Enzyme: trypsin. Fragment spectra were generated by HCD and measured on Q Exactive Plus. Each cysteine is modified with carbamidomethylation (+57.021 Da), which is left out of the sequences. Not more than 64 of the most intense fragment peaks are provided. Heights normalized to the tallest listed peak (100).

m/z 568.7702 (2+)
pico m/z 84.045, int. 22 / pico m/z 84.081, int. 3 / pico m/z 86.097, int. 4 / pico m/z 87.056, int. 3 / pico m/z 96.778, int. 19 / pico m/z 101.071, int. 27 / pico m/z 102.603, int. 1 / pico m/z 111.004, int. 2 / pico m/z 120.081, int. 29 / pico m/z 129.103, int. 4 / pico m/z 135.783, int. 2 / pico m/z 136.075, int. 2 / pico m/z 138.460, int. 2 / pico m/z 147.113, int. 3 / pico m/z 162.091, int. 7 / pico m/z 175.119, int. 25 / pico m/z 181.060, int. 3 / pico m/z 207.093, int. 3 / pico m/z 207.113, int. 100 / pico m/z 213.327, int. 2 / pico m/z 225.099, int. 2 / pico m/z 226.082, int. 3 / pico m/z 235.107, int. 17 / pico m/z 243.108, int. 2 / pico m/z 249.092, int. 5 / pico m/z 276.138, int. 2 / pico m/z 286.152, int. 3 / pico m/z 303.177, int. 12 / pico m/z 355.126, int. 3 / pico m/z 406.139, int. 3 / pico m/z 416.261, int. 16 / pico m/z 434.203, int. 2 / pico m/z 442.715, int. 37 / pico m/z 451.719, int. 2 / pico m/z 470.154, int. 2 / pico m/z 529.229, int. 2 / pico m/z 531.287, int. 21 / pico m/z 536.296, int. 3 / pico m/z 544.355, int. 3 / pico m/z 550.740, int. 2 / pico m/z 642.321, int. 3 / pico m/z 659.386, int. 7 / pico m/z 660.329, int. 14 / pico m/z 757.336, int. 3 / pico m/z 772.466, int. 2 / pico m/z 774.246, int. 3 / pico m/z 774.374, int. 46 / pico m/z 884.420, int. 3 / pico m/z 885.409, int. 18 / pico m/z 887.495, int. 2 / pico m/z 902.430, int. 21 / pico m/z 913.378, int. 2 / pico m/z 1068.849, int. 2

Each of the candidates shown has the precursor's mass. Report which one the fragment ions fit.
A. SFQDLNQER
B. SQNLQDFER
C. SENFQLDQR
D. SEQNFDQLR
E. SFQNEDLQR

Best fit: E
Series b and y, matched ions: 5 for A, 1 for B, 3 for C, 3 for D and 9 for E.

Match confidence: 0.99
Identified fragments:
immonium E-H2O: 84.045
immonium L/I: 86.097
immonium N: 87.056
immonium Q: 101.071
immonium F: 120.081
y1: 175.119
a2: 207.113
b2: 235.107
internal-QN: 243.108
y2-NH3: 286.152
y2: 303.177
y3: 416.261
y7-H2O++: 442.715
y7++: 451.719
y4: 531.287
y5-H2O: 642.321
y5: 660.329
y6: 774.374
y7-H2O: 884.420
y7-NH3: 885.409
y7: 902.430